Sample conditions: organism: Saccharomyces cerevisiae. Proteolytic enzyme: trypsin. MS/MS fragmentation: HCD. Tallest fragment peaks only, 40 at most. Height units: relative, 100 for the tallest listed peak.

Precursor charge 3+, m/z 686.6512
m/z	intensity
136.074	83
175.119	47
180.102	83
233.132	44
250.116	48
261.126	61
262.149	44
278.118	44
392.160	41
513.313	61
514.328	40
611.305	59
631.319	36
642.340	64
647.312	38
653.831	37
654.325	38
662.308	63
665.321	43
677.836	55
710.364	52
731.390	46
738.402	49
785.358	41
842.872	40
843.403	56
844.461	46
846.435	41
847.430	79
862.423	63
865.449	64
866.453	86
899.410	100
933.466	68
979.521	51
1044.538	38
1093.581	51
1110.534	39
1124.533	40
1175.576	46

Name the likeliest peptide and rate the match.
1) LM[Oxidation]IDDDSKNYHVWSYR (very high, 99%)

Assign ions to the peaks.
m/z 136.07: imm. Y
m/z 175.12: y1
m/z 233.13: a2
m/z 261.13: b2
m/z 611.31: y4
m/z 665.32: prec-64^3+
m/z 710.36: y5
m/z 785.36: y12^2+
m/z 842.87: y13^2+
m/z 847.43: y6
m/z 899.41: y14^2+
m/z 1124.53: y8

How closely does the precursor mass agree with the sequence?
Theoretical m/z = 686.6510, thus error = +0.2 ppm.